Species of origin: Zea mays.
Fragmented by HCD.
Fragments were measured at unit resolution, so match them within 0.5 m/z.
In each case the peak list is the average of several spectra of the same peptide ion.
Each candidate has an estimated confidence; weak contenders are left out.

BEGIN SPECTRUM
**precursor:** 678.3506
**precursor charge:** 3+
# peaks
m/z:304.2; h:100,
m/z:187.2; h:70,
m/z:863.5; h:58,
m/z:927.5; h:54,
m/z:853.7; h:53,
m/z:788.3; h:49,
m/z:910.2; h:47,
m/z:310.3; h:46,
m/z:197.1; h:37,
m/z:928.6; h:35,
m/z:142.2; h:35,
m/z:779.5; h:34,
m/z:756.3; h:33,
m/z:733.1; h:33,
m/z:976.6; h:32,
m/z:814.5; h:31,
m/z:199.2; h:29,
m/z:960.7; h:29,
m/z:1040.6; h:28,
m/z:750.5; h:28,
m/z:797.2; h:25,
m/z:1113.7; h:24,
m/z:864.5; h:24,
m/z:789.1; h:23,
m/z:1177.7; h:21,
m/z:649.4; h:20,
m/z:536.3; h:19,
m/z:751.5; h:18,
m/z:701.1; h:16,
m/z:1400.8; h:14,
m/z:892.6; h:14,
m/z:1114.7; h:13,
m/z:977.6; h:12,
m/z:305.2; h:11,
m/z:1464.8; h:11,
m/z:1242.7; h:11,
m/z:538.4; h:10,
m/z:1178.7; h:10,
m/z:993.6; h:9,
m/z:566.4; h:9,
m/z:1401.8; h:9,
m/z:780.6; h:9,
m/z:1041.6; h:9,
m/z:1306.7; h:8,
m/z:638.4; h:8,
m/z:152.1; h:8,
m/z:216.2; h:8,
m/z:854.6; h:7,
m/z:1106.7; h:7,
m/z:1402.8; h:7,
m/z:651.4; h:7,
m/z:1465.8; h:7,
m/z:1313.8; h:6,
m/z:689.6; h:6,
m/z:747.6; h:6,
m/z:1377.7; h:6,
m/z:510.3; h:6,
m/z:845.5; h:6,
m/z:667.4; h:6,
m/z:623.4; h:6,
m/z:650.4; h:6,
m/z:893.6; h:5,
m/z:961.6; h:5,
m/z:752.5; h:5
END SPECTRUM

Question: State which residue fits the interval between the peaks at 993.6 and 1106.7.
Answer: Observed difference: 113.1. Matching residue: leucine or isoleucine (L/I). Residue mass: 113.1.

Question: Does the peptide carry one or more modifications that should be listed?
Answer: Yes, oxidation on M13.

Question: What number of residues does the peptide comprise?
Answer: 17 residues long.

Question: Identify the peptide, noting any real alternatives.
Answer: ITIIQSAEHILTM(+15.99)FDER - very strong

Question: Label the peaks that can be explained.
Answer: 187.2 (a(2)) | 197.1 (b(2)-H2O) | 304.2 (y(2)) | 310.3 (b(3)-H2O) | 566.4 (y(4)) | 638.4 (b(6)-H2O) | 689.6 (y(11)(2+)) | 733.1 (y(12)(2+)) | 797.2 (y(13)(2+)) | 814.5 (y(6)) | 853.7 (y(14)(2+)) | 910.2 (y(15)(2+)) | 927.5 (y(7)) | 928.6 (y(7) 13C) | 960.7 (y(16)(2+)) | 993.6 (b(9)) | 1040.6 (y(8)) | 1041.6 (y(8) 13C) | 1106.7 (b(10)) | 1177.7 (y(9)) | 1178.7 (y(9) 13C) | 1306.7 (y(10)) | 1377.7 (y(11)) | 1464.8 (y(12)) | 1465.8 (y(12) 13C)

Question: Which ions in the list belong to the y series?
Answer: y2, y4, y6, y7, y8, y9, y10, y11, y12, y13, y14, y15 and y16.